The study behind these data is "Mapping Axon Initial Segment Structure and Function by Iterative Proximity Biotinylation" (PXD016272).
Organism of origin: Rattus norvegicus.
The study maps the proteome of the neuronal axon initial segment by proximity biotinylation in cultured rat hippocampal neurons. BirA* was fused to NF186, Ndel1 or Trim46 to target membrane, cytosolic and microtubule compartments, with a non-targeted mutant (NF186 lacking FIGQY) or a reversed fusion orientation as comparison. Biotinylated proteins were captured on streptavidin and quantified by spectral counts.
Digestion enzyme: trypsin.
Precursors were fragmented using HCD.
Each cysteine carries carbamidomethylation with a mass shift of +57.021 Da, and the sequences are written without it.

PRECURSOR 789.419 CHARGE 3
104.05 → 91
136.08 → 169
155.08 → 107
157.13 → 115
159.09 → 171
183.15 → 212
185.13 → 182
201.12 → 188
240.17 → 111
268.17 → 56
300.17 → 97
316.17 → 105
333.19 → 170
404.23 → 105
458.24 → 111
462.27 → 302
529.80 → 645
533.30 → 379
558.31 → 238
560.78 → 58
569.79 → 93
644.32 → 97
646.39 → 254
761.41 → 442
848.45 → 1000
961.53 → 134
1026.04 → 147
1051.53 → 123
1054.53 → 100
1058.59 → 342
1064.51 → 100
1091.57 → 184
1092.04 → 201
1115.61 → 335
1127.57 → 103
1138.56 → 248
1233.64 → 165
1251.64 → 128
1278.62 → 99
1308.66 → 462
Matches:
- LAMLQEHVESLGPISDLASTVR (prob. 99%)
Calculated monoisotopic mass: 2365.2311 Da
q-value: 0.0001
Source protein: Cytoskeleton-associated protein 4 (Ckap4, D3ZH41)
Location: 428-449
Precursor neutral mass: 2365.235 Da
Order taken from the database: L1-A2, L4-E9, S19-R22
Fragment matches: y4 462.27; y5 533.30; y6 646.39; y7 761.41; y8 848.45; y9 961.53; y10 1058.59; y10(2+) 529.80; y11 1115.61; y11(2+) 558.31; y19(2+) 1026.04; y20(2+) 1091.57; b2 185.13; b3 316.17; b9 1051.53; b10 1138.56; b10(2+) 569.79; b11 1251.64; b12 1308.66; b10-H2O(2+) 560.78; b11-H2O 1233.64; a2 157.13; internal GP 155.08; internal SL 201.12; internal LGP 268.17; Imm-M 104.05